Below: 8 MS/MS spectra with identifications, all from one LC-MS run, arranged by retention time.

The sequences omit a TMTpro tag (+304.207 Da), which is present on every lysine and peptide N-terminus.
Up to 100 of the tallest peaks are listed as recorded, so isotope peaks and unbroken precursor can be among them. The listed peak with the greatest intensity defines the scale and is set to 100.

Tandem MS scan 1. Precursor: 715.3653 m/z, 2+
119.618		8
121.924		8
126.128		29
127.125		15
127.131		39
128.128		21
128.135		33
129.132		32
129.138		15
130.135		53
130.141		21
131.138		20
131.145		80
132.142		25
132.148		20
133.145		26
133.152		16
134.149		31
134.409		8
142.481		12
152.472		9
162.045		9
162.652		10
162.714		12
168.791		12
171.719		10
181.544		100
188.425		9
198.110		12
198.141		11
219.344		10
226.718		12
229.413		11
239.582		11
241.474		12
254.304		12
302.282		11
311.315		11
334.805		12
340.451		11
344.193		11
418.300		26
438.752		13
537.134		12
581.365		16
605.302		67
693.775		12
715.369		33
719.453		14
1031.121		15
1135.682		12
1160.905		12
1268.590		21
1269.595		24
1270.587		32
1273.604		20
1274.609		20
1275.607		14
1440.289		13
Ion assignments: 605.302 (y5) | 418.300 (b1) | 581.365 (b2) | 715.369 (prec++) | 126.128 (tag reporter) | 127.125 (tag reporter) | 127.131 (tag reporter) | 128.128 (tag reporter) | 128.135 (tag reporter) | 129.132 (tag reporter) | 129.138 (tag reporter) | 130.135 (tag reporter) | 130.141 (tag reporter) | 131.138 (tag reporter) | 131.145 (tag reporter) | 132.142 (tag reporter) | 132.148 (tag reporter) | 133.145 (tag reporter) | 133.152 (tag reporter) | 134.149 (tag reporter)
Top hit: LYEDNQTSR
ID confidence: high, 90%
Other contenders: none close
Mods: only the fixed ones
Chemical formula: C54[13C]7H97N15[15N]2O22
Intensity explained: 51%
Species: Mus musculus
Neutral mass: 1428.716 Da
Residues the ladder does not order: E3-D4, N5-R9

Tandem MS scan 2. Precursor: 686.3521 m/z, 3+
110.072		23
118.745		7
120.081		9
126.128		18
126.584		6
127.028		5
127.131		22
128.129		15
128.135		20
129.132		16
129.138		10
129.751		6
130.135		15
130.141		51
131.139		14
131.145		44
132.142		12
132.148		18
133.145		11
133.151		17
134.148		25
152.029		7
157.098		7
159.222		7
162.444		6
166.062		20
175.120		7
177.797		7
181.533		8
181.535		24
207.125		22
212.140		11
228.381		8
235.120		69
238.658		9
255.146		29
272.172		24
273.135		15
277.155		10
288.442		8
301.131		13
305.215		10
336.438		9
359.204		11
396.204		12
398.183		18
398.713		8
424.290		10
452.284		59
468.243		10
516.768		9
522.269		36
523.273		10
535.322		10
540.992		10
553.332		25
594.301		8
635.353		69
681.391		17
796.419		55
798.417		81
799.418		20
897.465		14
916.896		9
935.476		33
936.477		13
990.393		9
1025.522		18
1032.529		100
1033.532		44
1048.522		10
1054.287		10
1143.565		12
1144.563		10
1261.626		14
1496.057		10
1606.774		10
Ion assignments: 175.120 (y1) | 272.172 (y2) | 359.204 (y3) | 522.269 (y4) | 635.353 (y5) | 798.417 (y6) | 935.476 (y7) | 468.243 (y7++) | 1032.529 (y8) | 516.768 (y8++) | 1261.626 (y10) | 452.284 (b1) | 553.332 (b2) | 681.391 (b3) | 796.419 (b4) | 897.465 (b5) | 1025.522 (b6) | 255.146 (y2-NH3) | 1143.565 (y9-NH3) | 535.322 (b2-H2O) | 424.290 (a1) | 207.125 (PH-CO internal) | 235.120 (PH internal) | 273.135 (HY-CO internal) | 277.155 (YI internal) | 301.131 (HY internal) | 398.183 (PHY internal) | 110.072 (immonium H) | 120.081 (immonium F) | 305.215 (whole tag) | 126.128 (tag reporter) | 127.131 (tag reporter) | 128.129 (tag reporter) | 128.135 (tag reporter) | 129.132 (tag reporter) | 129.138 (tag reporter) | 130.135 (tag reporter) | 130.141 (tag reporter) | 131.139 (tag reporter) | 131.145 (tag reporter) | 132.142 (tag reporter) | 132.148 (tag reporter) | 133.145 (tag reporter) | 133.151 (tag reporter) | 134.148 (tag reporter) | 523.273 (y4 isotope) | 799.418 (y6 isotope) | 936.477 (y7 isotope) | 1033.532 (y8 isotope) | 1144.563 (y9-NH3 isotope)
Top hit: FTQDTQPHYIYSPR
ID confidence: very high, 99%
Other contenders: none close
Mods: only the fixed ones
Chemical formula: C88[13C]7H138N22[15N]2O27
Intensity explained: 83%
Species: Mus musculus
Neutral mass: 2056.034 Da
Residues the ladder does not order: none

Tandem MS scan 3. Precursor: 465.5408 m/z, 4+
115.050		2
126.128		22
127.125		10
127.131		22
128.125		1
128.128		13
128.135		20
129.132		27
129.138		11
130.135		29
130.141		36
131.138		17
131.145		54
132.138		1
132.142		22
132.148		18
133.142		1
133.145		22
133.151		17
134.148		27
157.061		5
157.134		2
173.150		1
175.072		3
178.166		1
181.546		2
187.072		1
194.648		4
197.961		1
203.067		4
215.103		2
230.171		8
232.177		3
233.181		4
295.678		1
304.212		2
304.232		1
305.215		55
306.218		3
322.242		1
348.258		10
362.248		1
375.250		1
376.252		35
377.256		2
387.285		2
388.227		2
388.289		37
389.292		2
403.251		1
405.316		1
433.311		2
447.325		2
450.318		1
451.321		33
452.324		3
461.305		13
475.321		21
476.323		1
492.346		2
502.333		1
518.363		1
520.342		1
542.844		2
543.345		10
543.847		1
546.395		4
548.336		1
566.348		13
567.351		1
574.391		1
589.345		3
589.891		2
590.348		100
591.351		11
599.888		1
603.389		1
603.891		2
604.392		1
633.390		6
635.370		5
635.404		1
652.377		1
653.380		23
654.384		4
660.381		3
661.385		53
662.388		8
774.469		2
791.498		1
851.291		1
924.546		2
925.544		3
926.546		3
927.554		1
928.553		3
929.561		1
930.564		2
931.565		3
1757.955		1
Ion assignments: 451.321 (y1) | 566.348 (y2) | 653.380 (y3) | 543.345 (y4++) | 599.888 (y5++) | 635.404 (y6++) | 376.252 (b1) | 475.321 (b2) | 590.348 (b3) | 661.385 (b4) | 774.469 (b5) | 603.891 (b6++) | 433.311 (y1-H2O) | 548.336 (y2-H2O) | 635.370 (y3-H2O) | 348.258 (a1) | 447.325 (a2) | 633.390 (a4) | 175.072 (SD-CO internal) | 187.072 (DA internal) | 203.067 (SD internal) | 215.103 (VD internal) | 492.346 (KS-CO internal) | 502.333 (KS-H2O internal) | 520.342 (KS internal) | 546.395 (LK internal) | 305.215 (whole tag) | 126.128 (tag reporter) | 127.125 (tag reporter) | 127.131 (tag reporter) | 128.125 (tag reporter) | 128.128 (tag reporter) | 128.135 (tag reporter) | 129.132 (tag reporter) | 129.138 (tag reporter) | 130.135 (tag reporter) | 130.141 (tag reporter) | 131.138 (tag reporter) | 131.145 (tag reporter) | 132.138 (tag reporter) | 132.142 (tag reporter) | 132.148 (tag reporter) | 133.142 (tag reporter) | 133.145 (tag reporter) | 133.151 (tag reporter) | 134.148 (tag reporter) | 306.218 (whole tag isotope) | 377.256 (b1 isotope) | 452.324 (y1 isotope) | 476.323 (b2 isotope) | 543.847 (y4++ isotope) | 567.351 (y2 isotope) | 591.351 (b3 isotope) | 604.392 (b6++ isotope) | 654.384 (y3 isotope) | 662.388 (b4 isotope)
Top hit: AVDALKSDK
ID confidence: very high, 99%
Other contenders: none close
Mods: only the fixed ones
Chemical formula: C64[13C]21H146N14[15N]6O24
Intensity explained: 85%
Species: Mus musculus
Neutral mass: 1858.134 Da
Residues the ladder does not order: none

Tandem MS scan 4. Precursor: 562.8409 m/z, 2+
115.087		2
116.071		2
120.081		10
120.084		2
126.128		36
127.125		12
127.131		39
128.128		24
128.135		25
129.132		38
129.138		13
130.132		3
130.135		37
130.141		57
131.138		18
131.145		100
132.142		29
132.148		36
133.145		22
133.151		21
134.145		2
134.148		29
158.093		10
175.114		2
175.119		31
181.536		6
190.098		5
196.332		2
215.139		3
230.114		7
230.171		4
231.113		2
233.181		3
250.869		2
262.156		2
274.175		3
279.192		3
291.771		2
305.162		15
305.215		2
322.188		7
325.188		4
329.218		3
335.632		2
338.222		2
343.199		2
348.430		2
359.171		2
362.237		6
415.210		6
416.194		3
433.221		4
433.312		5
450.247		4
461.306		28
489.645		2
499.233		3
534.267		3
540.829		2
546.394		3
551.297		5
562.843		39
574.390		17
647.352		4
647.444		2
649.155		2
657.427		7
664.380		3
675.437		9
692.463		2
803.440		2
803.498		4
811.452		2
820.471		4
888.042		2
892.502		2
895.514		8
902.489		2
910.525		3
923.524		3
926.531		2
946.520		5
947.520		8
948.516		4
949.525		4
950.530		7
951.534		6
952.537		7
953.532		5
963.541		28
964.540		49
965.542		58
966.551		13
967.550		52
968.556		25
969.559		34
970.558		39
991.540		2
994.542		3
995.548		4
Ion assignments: 175.119 (y1) | 322.188 (y2) | 450.247 (y3) | 551.297 (y4) | 664.380 (y5) | 362.237 (b1) | 461.306 (b2) | 574.390 (b3) | 675.437 (b4) | 803.498 (b5) | 158.093 (y1-NH3) | 305.162 (y2-NH3) | 433.221 (y3-NH3) | 534.267 (y4-NH3) | 647.352 (y5-NH3) | 657.427 (b4-H2O) | 433.312 (a2) | 546.394 (a3) | 647.444 (a4) | 562.843 (prec++) | 325.188 (LTQ-H2O internal) | 343.199 (LTQ internal) | 120.081 (immonium F) | 305.215 (whole tag) | 126.128 (tag reporter) | 127.125 (tag reporter) | 127.131 (tag reporter) | 128.128 (tag reporter) | 128.135 (tag reporter) | 129.132 (tag reporter) | 129.138 (tag reporter) | 130.132 (tag reporter) | 130.135 (tag reporter) | 130.141 (tag reporter) | 131.138 (tag reporter) | 131.145 (tag reporter) | 132.142 (tag reporter) | 132.148 (tag reporter) | 133.145 (tag reporter) | 133.151 (tag reporter) | 134.145 (tag reporter) | 134.148 (tag reporter)
Top hit: GVLTQFR
ID confidence: very high, 99%
Other contenders: none close
Mods: only the fixed ones
Chemical formula: C45[13C]7H86N12[15N]2O13
Intensity explained: 62%
Species: Mus musculus
Neutral mass: 1123.667 Da
Residues the ladder does not order: none

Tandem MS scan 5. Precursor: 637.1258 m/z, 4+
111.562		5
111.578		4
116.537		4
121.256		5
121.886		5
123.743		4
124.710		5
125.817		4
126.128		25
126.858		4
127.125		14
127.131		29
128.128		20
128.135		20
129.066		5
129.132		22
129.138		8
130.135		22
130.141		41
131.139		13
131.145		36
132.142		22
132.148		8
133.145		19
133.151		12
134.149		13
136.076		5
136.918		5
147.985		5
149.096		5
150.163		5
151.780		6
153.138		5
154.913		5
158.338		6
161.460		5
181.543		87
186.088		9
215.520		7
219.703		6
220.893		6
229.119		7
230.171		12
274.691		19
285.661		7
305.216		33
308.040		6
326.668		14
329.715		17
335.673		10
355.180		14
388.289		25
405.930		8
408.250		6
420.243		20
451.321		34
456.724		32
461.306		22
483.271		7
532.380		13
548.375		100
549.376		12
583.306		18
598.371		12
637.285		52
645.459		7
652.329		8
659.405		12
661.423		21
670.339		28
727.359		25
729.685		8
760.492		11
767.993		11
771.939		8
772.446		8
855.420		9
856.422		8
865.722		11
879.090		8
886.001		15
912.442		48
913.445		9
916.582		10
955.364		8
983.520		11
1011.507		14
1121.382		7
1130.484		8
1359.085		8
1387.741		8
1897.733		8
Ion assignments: 451.321 (y1) | 548.375 (y2) | 274.691 (y2++) | 767.993 (y8++) | 420.243 (b1) | 583.306 (b2) | 670.339 (b3) | 727.359 (b4) | 855.420 (b5) | 912.442 (b6) | 1011.507 (b7) | 771.939 (b9++) | 886.001 (b11++) | 659.405 (y3-NH3) | 652.329 (b3-H2O) | 983.520 (a7) | 645.459 (VKL internal) | 661.423 (KLD internal) | 760.492 (VKLD internal) | 136.076 (immonium Y) | 305.216 (whole tag) | 126.128 (tag reporter) | 127.125 (tag reporter) | 127.131 (tag reporter) | 128.128 (tag reporter) | 128.135 (tag reporter) | 129.132 (tag reporter) | 129.138 (tag reporter) | 130.135 (tag reporter) | 130.141 (tag reporter) | 131.139 (tag reporter) | 131.145 (tag reporter) | 132.142 (tag reporter) | 132.148 (tag reporter) | 133.145 (tag reporter) | 133.151 (tag reporter) | 134.149 (tag reporter) | 549.376 (y2 isotope) | 772.446 (b9++ isotope) | 856.422 (b5 isotope) | 913.445 (b6 isotope)
Top hit: DYSGQGVVKLDVQPK
ID confidence: very high, 99%
Other contenders: none close
Mods: only the fixed ones
Chemical formula: C96[13C]21H192N22[15N]6O33
Intensity explained: 60%
Species: Mus musculus
Neutral mass: 2544.474 Da
Residues the ladder does not order: V8-K9, L10-D11, V12-Q13

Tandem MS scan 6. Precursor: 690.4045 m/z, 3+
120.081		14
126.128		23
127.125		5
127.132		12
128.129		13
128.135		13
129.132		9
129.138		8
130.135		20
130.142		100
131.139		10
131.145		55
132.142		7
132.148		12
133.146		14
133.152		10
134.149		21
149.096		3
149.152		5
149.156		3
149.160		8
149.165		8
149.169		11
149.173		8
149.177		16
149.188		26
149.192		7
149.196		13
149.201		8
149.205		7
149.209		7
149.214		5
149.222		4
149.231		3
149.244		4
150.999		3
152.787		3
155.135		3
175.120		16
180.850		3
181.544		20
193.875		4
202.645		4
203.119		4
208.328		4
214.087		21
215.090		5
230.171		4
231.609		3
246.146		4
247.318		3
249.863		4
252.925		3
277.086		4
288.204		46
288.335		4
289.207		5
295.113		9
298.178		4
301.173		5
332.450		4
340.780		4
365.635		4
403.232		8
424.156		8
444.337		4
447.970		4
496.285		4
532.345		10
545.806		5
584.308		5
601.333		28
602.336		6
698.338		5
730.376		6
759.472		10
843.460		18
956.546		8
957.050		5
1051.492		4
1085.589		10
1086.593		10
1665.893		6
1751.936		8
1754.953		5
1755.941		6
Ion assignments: 175.120 (y1) | 288.204 (y2) | 403.232 (y3) | 532.345 (b3) | 759.472 (b5) | 120.081 (immonium F) | 126.128 (tag reporter) | 127.125 (tag reporter) | 127.132 (tag reporter) | 128.129 (tag reporter) | 128.135 (tag reporter) | 129.132 (tag reporter) | 129.138 (tag reporter) | 130.135 (tag reporter) | 130.142 (tag reporter) | 131.139 (tag reporter) | 131.145 (tag reporter) | 132.142 (tag reporter) | 132.148 (tag reporter) | 133.146 (tag reporter) | 133.152 (tag reporter) | 134.149 (tag reporter) | 289.207 (y2 isotope)
Top hit: GVAINFVKNDDIR
ID confidence: high, 90%
Other contenders: none close
Mods: only the fixed ones
Chemical formula: C80[13C]14H155N21[15N]4O26
Intensity explained: 50%
Neutral mass: 2068.192 Da
Residues the ladder does not order: G1-A3, I4-N5, F6-D10

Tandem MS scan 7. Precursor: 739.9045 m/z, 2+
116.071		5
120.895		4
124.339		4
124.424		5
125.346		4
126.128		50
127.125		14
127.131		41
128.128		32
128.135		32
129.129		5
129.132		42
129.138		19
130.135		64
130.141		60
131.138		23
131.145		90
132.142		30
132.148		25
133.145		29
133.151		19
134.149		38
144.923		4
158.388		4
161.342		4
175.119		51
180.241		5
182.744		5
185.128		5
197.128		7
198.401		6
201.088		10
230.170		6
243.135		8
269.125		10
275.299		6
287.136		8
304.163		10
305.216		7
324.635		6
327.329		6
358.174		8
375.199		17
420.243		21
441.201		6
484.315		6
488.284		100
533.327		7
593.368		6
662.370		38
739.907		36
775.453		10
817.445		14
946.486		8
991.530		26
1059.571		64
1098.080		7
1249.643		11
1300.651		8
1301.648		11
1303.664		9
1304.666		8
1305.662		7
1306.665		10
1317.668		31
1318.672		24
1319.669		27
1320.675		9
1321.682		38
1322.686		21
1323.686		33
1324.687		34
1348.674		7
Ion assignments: 175.119 (y1) | 304.163 (y2) | 375.199 (y3) | 488.284 (y4) | 817.445 (y7) | 946.486 (y8) | 1059.571 (y9) | 420.243 (b1) | 533.327 (b2) | 662.370 (b3) | 775.453 (b4) | 991.530 (b6) | 287.136 (y2-NH3) | 358.174 (y3-NH3) | 739.907 (prec++) | 185.128 (LA internal) | 201.088 (AE internal) | 243.135 (LE internal) | 305.216 (whole tag) | 126.128 (tag reporter) | 127.125 (tag reporter) | 127.131 (tag reporter) | 128.128 (tag reporter) | 128.135 (tag reporter) | 129.129 (tag reporter) | 129.132 (tag reporter) | 129.138 (tag reporter) | 130.135 (tag reporter) | 130.141 (tag reporter) | 131.138 (tag reporter) | 131.145 (tag reporter) | 132.142 (tag reporter) | 132.148 (tag reporter) | 133.145 (tag reporter) | 133.151 (tag reporter) | 134.149 (tag reporter)
Top hit: DLELTDLAER
ID confidence: very high, 99%
Other contenders: none close
Mods: only the fixed ones
Chemical formula: C57[13C]7H108N14[15N]2O23
Intensity explained: 72%
Species: Mus musculus
Neutral mass: 1477.794 Da
Residues the ladder does not order: T5-D6

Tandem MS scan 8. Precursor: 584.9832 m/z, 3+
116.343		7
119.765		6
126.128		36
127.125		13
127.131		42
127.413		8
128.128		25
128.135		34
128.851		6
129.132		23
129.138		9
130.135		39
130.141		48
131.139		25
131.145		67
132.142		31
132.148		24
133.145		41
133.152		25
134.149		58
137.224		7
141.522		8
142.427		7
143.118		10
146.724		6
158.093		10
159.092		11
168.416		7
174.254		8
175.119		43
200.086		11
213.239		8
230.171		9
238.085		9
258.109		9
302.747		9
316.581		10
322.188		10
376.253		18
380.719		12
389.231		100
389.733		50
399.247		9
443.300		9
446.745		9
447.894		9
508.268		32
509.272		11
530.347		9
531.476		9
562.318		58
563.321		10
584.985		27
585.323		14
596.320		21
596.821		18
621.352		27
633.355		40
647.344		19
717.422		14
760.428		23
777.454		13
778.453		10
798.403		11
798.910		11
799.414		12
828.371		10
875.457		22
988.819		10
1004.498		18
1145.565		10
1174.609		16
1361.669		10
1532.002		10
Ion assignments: 175.119 (y1) | 322.188 (y2) | 508.268 (y3) | 777.454 (y5) | 389.231 (y5++) | 446.745 (y6++) | 596.320 (y9++) | 376.253 (b1) | 562.318 (b3) | 633.355 (b4) | 158.093 (y1-NH3) | 647.344 (y4-NH3) | 760.428 (y5-NH3) | 380.719 (y5-NH3++) | 875.457 (y6-NH3) | 1004.498 (y7-NH3) | 1174.609 (y9-NH3) | 584.985 (prec+++) | 258.109 (ADA internal) | 159.092 (immonium W) | 126.128 (tag reporter) | 127.125 (tag reporter) | 127.131 (tag reporter) | 128.128 (tag reporter) | 128.135 (tag reporter) | 129.132 (tag reporter) | 129.138 (tag reporter) | 130.135 (tag reporter) | 130.141 (tag reporter) | 131.139 (tag reporter) | 131.145 (tag reporter) | 132.142 (tag reporter) | 132.148 (tag reporter) | 133.145 (tag reporter) | 133.152 (tag reporter) | 134.149 (tag reporter) | 389.733 (y5++ isotope) | 509.272 (y3 isotope) | 563.321 (b3 isotope) | 585.323 (prec+++ isotope) | 596.821 (y9++ isotope) | 778.453 (y5 isotope)
Top hit: AADAVEDLRWFR
ID confidence: very high, 99%
Other contenders: none close
Mods: only the fixed ones
Chemical formula: C73[13C]7H122N20[15N]2O22
Intensity explained: 79%
Species: Mus musculus
Neutral mass: 1751.928 Da
Residues the ladder does not order: A2-D3, V5-E6, L8-R9

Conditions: Derived from Mus musculus. The study asks whether chronic fluoxetine treatment in young adulthood changes the synaptic proteome of the cerebral cortex in the Ts65Dn Down syndrome mouse model compared with euploid littermates. Male trisomic and euploid mice received fluoxetine or water from 28 to 88 days of age (4 per group), and synaptic fractions were compared by multiplexed quantitative proteomics. The sample was digested using trypsin. What were the spectra measured on? Orbitrap Fusion.